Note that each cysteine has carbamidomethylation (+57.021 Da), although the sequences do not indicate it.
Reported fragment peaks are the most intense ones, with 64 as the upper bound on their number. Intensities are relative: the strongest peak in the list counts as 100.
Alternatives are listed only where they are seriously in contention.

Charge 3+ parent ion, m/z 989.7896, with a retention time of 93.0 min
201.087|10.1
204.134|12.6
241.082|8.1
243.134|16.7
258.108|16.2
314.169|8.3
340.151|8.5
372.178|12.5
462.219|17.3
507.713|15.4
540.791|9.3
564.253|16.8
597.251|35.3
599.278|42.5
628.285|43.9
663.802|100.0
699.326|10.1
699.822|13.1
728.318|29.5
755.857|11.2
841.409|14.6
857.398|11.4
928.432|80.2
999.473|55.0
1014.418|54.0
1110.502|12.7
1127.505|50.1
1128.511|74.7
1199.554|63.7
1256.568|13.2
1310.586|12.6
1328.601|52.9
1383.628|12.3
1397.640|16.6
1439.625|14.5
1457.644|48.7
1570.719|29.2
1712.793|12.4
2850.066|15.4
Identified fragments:
204.134,y2 +GK
462.219,y4 +EE
599.278,y5 +H
728.318,y6 +E
841.409,y7 +L
928.432,y8 +S
999.473,y9 +A
1128.511,y10 +E
1199.554,y11 +A
1328.601,y12 +E
1457.644,y13 +E
1570.719,y14 +L
1712.793,y16 +AA
340.151,b3 +[Gln->pyro-Glu]-QVE
597.251,b5 +QE
1014.418,b8 +KCE
507.713,b8^2+
1127.505,b9 +L
564.253,b9^2+
628.285,b10^2+ +Q
663.802,b11^2+ +A
1397.640,b12 +A
699.326,b12^2+
755.857,b13^2+ +L
1110.502,y10-H2O
1310.586,y12-H2O
1439.625,y13-H2O
201.087,internal EA
243.134,internal EL
258.108,internal EQ
314.169,internal ALE
372.178,internal LEE
699.822,b12^2+ iso1
Peptide: [Gln->pyro-Glu]-QVEQEKCELQAALEEAEASLEHEEGK
Certainty: tentative, 50%
Alternative assignments: [Gln->pyro-Glu]-QVEQEKCEIQAALEEAEASLEHEEGK, tentative, 50%
Leucine and isoleucine cannot be told apart here.
Precursor neutral mass: 2966.347 Da

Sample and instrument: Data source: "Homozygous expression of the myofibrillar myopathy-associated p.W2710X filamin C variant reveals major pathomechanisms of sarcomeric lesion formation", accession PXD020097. Sample origin: Mus musculus. The study examines homozygous knock-in mice carrying the myofibrillar myopathy-associated filamin C p.W2711X truncation to uncover mechanisms of sarcomeric lesion formation. Type I and type II fibers were laser-microdissected from soleus muscle of homozygous and wild-type mice and compared by label-free spectral-counting proteomics. Sample details: material: soleus muscle fiber sarcoplasm, laser-microdissected; extract: tryptic digest. The digesting enzyme was trypsin. For these measurements the instrument was Q Exactive.